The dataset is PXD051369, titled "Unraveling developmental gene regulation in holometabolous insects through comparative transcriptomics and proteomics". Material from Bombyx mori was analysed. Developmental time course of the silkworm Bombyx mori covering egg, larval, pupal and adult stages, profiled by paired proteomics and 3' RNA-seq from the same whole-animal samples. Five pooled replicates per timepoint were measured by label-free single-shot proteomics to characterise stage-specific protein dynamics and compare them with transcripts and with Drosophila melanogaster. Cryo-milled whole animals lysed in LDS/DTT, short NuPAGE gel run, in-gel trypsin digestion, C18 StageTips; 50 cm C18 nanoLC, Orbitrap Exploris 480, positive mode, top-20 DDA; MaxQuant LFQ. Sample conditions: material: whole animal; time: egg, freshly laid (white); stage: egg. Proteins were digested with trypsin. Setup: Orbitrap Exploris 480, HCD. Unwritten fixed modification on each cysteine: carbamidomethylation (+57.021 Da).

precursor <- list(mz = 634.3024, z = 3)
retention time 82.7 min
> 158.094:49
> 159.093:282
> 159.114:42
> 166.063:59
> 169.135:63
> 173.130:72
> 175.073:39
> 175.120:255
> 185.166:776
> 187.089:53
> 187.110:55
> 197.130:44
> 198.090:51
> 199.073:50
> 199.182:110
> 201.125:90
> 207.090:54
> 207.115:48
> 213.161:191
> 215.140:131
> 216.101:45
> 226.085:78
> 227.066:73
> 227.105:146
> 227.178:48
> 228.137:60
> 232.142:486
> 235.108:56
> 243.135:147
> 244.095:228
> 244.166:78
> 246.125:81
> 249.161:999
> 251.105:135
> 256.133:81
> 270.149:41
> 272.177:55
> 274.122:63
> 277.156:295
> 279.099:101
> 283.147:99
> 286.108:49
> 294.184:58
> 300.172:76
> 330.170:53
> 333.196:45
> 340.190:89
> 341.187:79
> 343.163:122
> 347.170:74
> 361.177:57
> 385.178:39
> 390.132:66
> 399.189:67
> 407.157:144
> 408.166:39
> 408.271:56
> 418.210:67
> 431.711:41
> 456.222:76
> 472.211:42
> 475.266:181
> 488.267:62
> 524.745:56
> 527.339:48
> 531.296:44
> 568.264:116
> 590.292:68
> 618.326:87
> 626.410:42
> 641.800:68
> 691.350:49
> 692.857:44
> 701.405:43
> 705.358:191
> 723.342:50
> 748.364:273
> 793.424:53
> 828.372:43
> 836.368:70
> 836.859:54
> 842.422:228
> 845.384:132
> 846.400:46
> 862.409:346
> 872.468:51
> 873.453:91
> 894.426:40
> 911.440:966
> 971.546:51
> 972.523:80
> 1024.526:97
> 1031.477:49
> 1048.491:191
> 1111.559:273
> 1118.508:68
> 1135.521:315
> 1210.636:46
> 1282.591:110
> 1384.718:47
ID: LVQDYFSWNGTDKDGR
Confidence in the match: secure, 99%
Lower-ranked matches: none
PTMs: none | Elemental formula: C84H121N23O28 | Calculated monoisotopic mass: 1899.8751 Da | Precursor error: +5.4 ppm | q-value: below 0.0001 | Observed mass: 1899.885 Da | Order taken from the database: L1-V2, Q3-Y5, G10-T11
Annotation: 158.094: y1-NH3; 159.093: W immonium; 175.120: y1; 185.166: a2; 213.161: b2; 232.142: y2; 343.163: VQD internal; 347.170: y3; 407.157: QDY internal; 431.711: y8^2; 475.266: y4; 524.745: y9^2; 568.264: y10^2; 590.292: y5; 641.800: y11^2; 748.364: y7; 836.368: y14-NH3^2; 845.384: y8-NH3; 862.409: y8; 1048.491: y9; 1135.521: y10; 1282.591: y11